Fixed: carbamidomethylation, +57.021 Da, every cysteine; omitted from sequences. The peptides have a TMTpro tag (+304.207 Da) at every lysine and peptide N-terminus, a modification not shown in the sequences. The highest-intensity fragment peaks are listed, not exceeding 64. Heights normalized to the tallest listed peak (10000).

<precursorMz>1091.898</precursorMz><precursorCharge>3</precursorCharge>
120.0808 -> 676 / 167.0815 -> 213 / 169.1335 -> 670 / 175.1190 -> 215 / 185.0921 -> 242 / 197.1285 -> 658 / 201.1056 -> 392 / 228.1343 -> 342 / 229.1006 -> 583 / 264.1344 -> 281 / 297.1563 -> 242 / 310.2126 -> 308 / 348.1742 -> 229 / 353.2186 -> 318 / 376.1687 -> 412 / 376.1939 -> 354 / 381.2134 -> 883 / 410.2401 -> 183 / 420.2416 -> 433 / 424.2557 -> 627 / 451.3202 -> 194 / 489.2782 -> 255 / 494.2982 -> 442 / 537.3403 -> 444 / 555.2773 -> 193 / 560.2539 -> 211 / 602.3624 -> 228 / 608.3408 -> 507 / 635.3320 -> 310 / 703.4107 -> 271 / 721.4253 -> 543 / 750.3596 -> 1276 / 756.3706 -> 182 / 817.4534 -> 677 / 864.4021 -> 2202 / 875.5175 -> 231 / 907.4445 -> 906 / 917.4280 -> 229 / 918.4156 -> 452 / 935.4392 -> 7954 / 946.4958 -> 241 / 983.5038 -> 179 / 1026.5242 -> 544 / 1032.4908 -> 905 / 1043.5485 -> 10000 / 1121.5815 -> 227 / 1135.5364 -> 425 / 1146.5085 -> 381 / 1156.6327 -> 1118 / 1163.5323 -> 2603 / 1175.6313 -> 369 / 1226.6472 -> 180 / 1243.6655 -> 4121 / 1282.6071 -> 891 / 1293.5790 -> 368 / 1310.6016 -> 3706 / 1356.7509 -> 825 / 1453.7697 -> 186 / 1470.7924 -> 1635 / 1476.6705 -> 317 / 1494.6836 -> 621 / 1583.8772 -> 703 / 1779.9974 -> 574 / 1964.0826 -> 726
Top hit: DTNDNAPMFPSPVINISIPENTLINSR [99%]
PTMs: only the fixed ones; Chemical formula: C136[13C]7H230N36[15N]2O47S; Monoisotopic mass: 3272.6672 Da; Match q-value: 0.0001; Taxon: Rattus norvegicus; Order not fixed by the main ion series: T2-N3, P10-S11, P12-V13, N25-S26
Ion assignments: 120.0808 -> immonium F, 167.0815 -> internal-PS-H2O, 169.1335 -> internal-PV-CO, 175.1190 -> y1, 185.0921 -> internal-PS, 197.1285 -> internal-PV, 201.1056 -> internal-PM-CO, 228.1343 -> internal-IN, 229.1006 -> internal-PM, 310.2126 -> internal-PVI, 376.1687 -> internal-PMF, 376.1939 -> y3, 381.2134 -> internal-PSPV, 420.2416 -> b1, 424.2557 -> internal-PVIN, 489.2782 -> y4, 494.2982 -> internal-PSPVI, 537.3403 -> internal-PVINI, 555.2773 -> internal-PENTL, 560.2539 -> internal-PMFPS, 602.3624 -> y5, 608.3408 -> internal-PSPVIN, 635.3320 -> b3, 703.4107 -> y6, 750.3596 -> b4, 817.4534 -> y7, 864.4021 -> b5, 907.4445 -> a6, 917.4280 -> b6-H2O, 918.4156 -> b6-NH3, 935.4392 -> b6, 946.4958 -> y8, 1026.5242 -> y9-NH3, 1032.4908 -> b7, 1043.5485 -> y9, 1135.5364 -> a8, 1146.5085 -> b8-NH3, 1156.6327 -> y10, 1163.5323 -> b8, 1226.6472 -> y11-NH3, 1243.6655 -> y11, 1282.6071 -> a9, 1293.5790 -> b9-NH3, 1310.6016 -> b9, 1356.7509 -> y12, 1453.7697 -> y13-NH3, 1470.7924 -> y13, 1476.6705 -> b11-H2O, 1494.6836 -> b11, 1583.8772 -> y14, 1779.9974 -> y16, 1964.0826 -> y18

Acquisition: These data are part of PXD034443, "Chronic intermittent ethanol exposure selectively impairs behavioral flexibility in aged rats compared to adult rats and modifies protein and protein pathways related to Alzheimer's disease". In terms of species, the sample is from Rattus norvegicus. enzyme=trypsin. Spectrometer: Q Exactive HF.